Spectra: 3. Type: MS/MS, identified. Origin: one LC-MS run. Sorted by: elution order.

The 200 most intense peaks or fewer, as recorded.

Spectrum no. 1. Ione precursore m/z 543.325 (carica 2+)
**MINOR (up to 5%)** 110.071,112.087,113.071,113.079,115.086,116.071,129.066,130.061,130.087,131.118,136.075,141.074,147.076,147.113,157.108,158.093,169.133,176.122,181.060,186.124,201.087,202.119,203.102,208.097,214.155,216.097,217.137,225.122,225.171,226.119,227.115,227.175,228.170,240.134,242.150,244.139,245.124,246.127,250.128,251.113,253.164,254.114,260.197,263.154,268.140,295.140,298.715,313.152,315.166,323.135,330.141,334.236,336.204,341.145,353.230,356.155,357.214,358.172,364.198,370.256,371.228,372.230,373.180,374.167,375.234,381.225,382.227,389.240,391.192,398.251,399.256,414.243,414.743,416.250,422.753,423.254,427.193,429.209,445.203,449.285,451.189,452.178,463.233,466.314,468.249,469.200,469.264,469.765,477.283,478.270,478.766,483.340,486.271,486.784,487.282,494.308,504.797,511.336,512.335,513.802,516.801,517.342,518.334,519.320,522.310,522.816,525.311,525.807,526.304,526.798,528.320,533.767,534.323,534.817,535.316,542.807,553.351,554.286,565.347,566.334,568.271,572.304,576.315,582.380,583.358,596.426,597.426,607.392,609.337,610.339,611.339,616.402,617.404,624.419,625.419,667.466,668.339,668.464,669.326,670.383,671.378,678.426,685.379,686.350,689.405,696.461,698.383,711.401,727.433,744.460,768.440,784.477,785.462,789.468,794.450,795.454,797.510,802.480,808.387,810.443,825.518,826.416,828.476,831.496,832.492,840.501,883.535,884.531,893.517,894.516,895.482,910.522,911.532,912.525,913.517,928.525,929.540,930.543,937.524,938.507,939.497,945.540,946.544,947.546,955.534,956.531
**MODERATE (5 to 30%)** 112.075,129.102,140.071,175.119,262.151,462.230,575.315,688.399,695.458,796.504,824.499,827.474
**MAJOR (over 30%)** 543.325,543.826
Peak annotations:
175.12  y1 +R
262.15  y2 +S
391.19  y3 +E
462.23  y4 +A
575.32  y5 +L
688.40  y6 +L
422.75  y7++ +R
486.78  y8++ +Q
242.15  b2 +LQ
398.25  b3 +R
511.34  b4 +L
624.42  b5 +L
695.46  b6 +A
824.50  b7 +E
911.53  b8 +S
157.11  y1-H2O
158.09  y1-NH3
244.14  y2-H2O
245.12  y2-NH3
373.18  y3-H2O
374.17  y3-NH3
445.20  y4-NH3
670.38  y6-H2O
671.38  y6-NH3
827.47  y7-NH3
414.24  y7-NH3++
955.53  y8-NH3
478.27  y8-NH3++
225.12  b2-NH3
381.23  b3-NH3
494.31  b4-NH3
607.39  b5-NH3
678.43  b6-NH3
893.52  b8-H2O
214.16  a2
370.26  a3
483.34  a4
596.43  a5
667.47  a6
796.50  a7
883.54  a8
534.32  prec-H2O++
534.82  prec-NH3++
543.33  prec++
201.09  internal-AE
227.18  internal-LL
112.09  immonium R-NH3
176.12  y1 13C
246.13  y2-NH3 13C
263.15  y2 13C
382.23  b3-NH3 13C
399.26  b3 13C
414.74  y7-NH3++ 13C
423.25  y7++ 13C
463.23  y4 13C
487.28  y8++ 13C
512.34  b4 13C
535.32  prec-NH3++ 13C
543.83  prec++ 13C
576.32  y5 13C
597.43  a5 13C
625.42  b5 13C
668.46  a6 13C
689.41  y6 13C
696.46  b6 13C
797.51  a7 13C
828.48  y7-NH3 13C
884.53  a8 13C
894.52  b8-H2O 13C
956.53  y8-NH3 13C
Peptide call: LQRLLAESR (99%)

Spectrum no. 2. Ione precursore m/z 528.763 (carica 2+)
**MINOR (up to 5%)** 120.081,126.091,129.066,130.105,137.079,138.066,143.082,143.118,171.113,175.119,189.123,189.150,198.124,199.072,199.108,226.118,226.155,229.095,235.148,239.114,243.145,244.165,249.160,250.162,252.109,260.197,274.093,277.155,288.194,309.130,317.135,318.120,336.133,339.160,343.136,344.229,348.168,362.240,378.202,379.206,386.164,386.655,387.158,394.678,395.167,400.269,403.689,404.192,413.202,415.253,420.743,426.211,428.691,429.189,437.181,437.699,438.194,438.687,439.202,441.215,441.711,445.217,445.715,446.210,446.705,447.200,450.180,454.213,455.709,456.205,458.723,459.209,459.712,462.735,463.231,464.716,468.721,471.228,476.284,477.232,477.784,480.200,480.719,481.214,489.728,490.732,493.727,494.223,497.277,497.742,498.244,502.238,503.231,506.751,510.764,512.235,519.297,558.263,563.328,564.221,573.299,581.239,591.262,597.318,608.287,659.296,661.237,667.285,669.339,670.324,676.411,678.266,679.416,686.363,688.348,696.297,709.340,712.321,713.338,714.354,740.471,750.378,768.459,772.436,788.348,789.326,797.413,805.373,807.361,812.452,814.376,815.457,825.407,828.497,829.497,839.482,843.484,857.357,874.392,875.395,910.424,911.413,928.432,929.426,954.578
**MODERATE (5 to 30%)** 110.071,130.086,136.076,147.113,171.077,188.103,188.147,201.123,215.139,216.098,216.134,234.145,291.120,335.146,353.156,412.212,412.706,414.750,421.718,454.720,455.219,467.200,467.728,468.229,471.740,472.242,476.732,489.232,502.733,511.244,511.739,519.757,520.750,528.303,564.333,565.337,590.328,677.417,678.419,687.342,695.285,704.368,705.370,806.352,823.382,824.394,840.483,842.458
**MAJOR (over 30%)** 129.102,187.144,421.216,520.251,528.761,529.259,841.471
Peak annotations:
147.11  y1 +K
234.15  y2 +S
362.24  y3 +K
476.28  y4 +N
590.33  y5 +N
704.37  y6 +N
421.22  y7++ +H
471.74  y8++ +T
216.10  b2 +NT
353.16  b3 +H
467.20  b4 +N
581.24  b5 +N
291.12  b5++
695.29  b6 +N
823.38  b7 +K
910.42  b8 +S
455.71  b8++
129.10  y1-H2O
130.09  y1-NH3
216.13  y2-H2O
344.23  y3-H2O
573.30  y5-NH3
686.36  y6-H2O
687.34  y6-NH3
412.21  y7-H2O++
412.71  y7-NH3++
462.74  y8-H2O++
463.23  y8-NH3++
199.07  b2-NH3
335.15  b3-H2O
336.13  b3-NH3
450.18  b4-NH3
564.22  b5-NH3
678.27  b6-NH3
805.37  b7-H2O
806.35  b7-NH3
446.71  b8-H2O++
447.20  b8-NH3++
188.10  a2
439.20  a4
519.76  prec-H2O++
520.25  prec-NH3++
528.76  prec++
229.10  internal-NN
239.11  internal-TH
243.15  internal-NK
252.11  internal-HN
343.14  internal-NNN
471.23  internal-NNNK
110.07  immonium H
130.11  y1-H2O 13C
235.15  y2 13C
421.72  y7++ 13C
472.24  y8++ 13C
520.75  prec-NH3++ 13C
529.26  prec++ 13C
688.35  y6-NH3 13C
705.37  y6 13C
807.36  b7-NH3 13C
Peptide call: NTHNNNKSK (99%)

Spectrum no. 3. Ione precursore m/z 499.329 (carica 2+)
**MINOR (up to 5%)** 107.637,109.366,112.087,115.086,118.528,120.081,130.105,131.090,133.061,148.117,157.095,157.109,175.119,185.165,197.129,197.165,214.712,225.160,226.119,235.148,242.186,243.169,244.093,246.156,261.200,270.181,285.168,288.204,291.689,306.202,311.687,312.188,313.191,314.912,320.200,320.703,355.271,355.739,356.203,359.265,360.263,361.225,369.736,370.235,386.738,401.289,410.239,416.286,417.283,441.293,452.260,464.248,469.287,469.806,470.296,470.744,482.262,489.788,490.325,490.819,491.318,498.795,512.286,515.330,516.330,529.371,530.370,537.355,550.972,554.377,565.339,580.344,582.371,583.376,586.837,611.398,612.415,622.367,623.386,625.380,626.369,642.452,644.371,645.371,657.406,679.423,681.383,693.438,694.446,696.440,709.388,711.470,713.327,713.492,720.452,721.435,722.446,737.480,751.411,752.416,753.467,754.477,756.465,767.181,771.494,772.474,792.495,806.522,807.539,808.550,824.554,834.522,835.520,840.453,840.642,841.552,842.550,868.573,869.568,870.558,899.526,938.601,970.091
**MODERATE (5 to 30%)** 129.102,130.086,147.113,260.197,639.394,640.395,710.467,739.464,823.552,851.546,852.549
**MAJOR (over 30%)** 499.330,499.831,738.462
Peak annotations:
147.11  y1 +K
260.20  y2 +I
359.27  y3 +V
416.29  y4 +G
529.37  y5 +L
642.45  y6 +L
713.49  y7 +A
841.55  y8 +Q
285.17  b2 +RQ
356.20  b3 +A
469.29  b4 +L
235.15  b4++
582.37  b5 +L
291.69  b5++
639.39  b6 +G
320.20  b6++
738.46  b7 +V
369.74  b7++
851.55  b8 +I
129.10  y1-H2O
130.09  y1-NH3
242.19  y2-H2O
243.17  y2-NH3
452.26  b4-NH3
622.37  b6-NH3
311.69  b6-NH3++
720.45  b7-H2O
721.44  b7-NH3
361.23  b7-NH3++
834.52  b8-NH3
441.29  a4
554.38  a5
611.40  a6
710.47  a7
823.55  a8
490.33  prec-H2O++
490.82  prec-NH3++
499.33  prec++
157.10  internal-GV
270.18  internal-LGV
112.09  immonium R-NH3
130.11  y1-H2O 13C
131.09  y1-NH3 13C
148.12  y1 13C
261.20  y2 13C
312.19  b6-NH3++ 13C
320.70  b6++ 13C
370.24  b7++ 13C
491.32  prec-NH3++ 13C
499.83  prec++ 13C
530.37  y5 13C
583.38  b5 13C
640.40  b6 13C
711.47  a7 13C
739.46  b7 13C
824.55  a8 13C
835.52  b8-NH3 13C
842.55  y8 13C
852.55  b8 13C
Peptide call: RQALLGVIK (99%)

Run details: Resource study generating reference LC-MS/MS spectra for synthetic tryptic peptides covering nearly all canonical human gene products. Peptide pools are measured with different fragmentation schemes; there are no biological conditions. Sample conditions: run type: standard. The technique used to fragment the peptides was HCD. The peptides are synthetic standards.